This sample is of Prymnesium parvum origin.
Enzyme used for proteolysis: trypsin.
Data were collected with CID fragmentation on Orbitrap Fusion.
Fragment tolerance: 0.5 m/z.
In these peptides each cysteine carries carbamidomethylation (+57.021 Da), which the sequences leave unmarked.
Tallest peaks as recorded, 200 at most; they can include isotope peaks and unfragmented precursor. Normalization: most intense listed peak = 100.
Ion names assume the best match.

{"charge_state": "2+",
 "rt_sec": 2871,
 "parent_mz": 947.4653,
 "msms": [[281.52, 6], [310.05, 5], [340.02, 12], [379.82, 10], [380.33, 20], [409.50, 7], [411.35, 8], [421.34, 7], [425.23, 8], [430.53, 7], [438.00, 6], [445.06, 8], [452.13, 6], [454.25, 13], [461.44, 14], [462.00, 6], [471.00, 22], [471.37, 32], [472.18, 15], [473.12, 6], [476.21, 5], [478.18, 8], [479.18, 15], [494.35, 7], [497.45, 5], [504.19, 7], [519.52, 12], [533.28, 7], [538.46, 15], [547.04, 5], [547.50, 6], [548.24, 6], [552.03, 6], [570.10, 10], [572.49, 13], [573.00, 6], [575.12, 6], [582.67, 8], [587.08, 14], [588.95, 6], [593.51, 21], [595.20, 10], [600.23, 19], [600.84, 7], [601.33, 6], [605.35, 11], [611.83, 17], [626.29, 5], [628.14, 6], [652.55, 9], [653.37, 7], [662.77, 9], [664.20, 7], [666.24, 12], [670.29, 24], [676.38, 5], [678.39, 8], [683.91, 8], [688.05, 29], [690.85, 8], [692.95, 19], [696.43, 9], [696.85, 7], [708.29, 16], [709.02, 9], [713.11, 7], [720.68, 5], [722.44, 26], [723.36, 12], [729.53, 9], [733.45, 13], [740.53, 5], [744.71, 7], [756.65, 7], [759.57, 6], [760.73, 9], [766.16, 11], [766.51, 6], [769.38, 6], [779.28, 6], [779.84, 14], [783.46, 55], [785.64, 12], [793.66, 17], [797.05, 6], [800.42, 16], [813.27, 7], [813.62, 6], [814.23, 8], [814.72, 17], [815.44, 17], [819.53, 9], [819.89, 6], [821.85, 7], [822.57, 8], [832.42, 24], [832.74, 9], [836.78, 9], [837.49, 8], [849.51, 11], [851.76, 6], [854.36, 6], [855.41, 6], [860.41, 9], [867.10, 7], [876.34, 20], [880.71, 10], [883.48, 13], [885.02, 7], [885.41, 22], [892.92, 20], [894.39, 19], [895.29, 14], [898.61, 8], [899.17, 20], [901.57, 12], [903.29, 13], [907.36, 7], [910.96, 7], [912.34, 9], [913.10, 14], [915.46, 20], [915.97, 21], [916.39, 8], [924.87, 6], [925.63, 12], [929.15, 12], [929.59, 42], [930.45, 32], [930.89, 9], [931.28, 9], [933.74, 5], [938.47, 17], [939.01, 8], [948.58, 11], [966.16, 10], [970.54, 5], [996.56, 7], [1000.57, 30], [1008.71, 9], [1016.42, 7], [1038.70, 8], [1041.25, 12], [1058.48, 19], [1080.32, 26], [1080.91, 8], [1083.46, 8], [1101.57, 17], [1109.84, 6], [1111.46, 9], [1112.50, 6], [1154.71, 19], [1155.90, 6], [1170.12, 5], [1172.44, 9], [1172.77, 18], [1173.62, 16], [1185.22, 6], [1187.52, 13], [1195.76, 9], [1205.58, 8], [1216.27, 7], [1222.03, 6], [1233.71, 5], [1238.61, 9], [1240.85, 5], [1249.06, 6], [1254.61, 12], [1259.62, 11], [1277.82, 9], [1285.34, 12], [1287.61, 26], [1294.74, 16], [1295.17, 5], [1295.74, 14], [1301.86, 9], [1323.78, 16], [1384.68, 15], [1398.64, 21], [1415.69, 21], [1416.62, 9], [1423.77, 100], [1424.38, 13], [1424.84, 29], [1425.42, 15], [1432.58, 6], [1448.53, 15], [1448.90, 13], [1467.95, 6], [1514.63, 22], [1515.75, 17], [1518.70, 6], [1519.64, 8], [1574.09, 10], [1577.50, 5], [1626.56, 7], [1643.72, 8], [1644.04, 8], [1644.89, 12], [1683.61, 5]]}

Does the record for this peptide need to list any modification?
No modification to report.

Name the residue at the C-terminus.
R, arginine.

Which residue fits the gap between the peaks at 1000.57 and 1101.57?
Taking the difference yields 101.00, in agreement with threonine (T), residue mass 101.05.

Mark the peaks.
471.37 y4, 600.23 y5, 1000.57 y9, 1101.57 y10, 1172.77 y11, 587.08 y11^2, 1287.61 y12, 1415.69 y13, 1514.63 y14, 1643.72 y15, 380.33 b3, 479.18 b4, 722.44 b6, 894.39 b8, 1294.74 b12, 1423.77 b13, 454.25 y4-NH3, 696.43 y6-NH3, 461.44 b4-H2O, 938.47 precursor-H2O^2, 723.36 b6 M+1, 1173.62 y11 M+1, 1416.62 y13 M+1, 1515.75 y14 M+1

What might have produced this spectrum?
LHEVQDATGETLEPAQR
Confidence: high

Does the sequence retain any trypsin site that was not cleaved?
No missed cleavages.